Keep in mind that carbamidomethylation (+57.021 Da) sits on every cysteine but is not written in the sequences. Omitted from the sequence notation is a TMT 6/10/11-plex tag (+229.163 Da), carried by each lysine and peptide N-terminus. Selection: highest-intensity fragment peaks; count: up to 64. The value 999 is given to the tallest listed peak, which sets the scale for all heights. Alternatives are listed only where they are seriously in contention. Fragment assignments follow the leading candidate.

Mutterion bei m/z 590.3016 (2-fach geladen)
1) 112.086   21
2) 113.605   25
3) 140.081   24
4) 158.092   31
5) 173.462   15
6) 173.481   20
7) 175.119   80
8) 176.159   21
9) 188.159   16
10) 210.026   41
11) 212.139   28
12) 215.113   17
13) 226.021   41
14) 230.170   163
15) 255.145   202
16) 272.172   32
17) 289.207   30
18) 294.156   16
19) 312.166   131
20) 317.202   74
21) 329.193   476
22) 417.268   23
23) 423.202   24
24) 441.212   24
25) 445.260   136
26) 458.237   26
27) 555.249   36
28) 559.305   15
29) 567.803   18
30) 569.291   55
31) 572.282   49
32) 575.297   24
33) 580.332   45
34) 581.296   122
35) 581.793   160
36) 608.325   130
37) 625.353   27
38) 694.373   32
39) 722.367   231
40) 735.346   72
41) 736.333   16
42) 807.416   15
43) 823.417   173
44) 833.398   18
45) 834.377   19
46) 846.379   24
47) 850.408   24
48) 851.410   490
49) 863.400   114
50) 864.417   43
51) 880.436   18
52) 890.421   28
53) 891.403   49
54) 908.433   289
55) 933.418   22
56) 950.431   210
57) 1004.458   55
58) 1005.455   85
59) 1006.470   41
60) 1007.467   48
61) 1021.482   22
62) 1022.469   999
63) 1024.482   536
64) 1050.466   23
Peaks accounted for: 175.12: y(1), 272.17: y(2), 329.19: y(3), 458.24: y(4), 572.28: y(5), 735.35: y(6), 863.40: y(7), 317.20: b(1), 445.26: b(2), 608.33: b(3), 722.37: b(4), 851.41: b(5), 908.43: b(6), 158.09: y(1)-NH3, 255.15: y(2)-NH3, 312.17: y(3)-NH3, 441.21: y(4)-NH3, 555.25: y(5)-NH3, 846.38: y(7)-NH3, 423.20: y(7)-H2O++, 833.40: b(5)-H2O, 834.38: b(5)-NH3, 890.42: b(6)-H2O, 891.40: b(6)-NH3, 289.21: a(1), 417.27: a(2), 580.33: a(3), 694.37: a(4), 823.42: a(5), 880.44: a(6), 581.30: prec-H2O++, 581.79: prec-NH3++, 112.09: immonium R-NH3, 230.17: cleaved tag
Call: SQYNEGPR
ID confidence: secure, 99%
Mods: only the fixed ones | Elemental formula: C47[13C]4H79N14[15N]O17 | Calculated mass: 1178.5883 Da | Precursor mass error: +0.3 ppm | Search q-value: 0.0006 | Species: Chlamydomonas reinhardtii | Observed mass: 1178.589 Da

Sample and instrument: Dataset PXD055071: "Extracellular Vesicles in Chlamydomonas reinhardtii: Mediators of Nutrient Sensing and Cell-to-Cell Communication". Source species: Chlamydomonas reinhardtii. enzyme=trypsin. For these measurements the instrument was Orbitrap Fusion and fragmentation was done by HCD.